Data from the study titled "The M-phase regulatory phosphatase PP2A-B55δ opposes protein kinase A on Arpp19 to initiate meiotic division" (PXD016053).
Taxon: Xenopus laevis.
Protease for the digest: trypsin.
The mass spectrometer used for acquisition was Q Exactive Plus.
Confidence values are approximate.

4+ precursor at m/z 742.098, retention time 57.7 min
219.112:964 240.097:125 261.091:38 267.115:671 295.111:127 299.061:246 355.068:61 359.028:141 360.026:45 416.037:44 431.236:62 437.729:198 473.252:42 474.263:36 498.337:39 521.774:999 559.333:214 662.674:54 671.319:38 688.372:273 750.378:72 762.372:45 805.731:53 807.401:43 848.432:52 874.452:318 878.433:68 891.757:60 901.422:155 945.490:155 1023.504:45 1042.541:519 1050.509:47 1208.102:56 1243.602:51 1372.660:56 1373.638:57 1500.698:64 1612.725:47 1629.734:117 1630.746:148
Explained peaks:
  261.091 int ME
  267.115 a2
  295.111 b2
  431.236 y3
  437.729 y6++
  473.252 y7++
  521.774 y8++
  559.333 y4
  688.372 y5
  874.452 y6
  945.490 y7
  1042.541 y8
Candidate: YMEQEDTWDRDLLLDPAWEKQQR, fairly high
Cleavages seen: 7 of 22 | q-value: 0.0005 | Observed mass: 2964.363 Da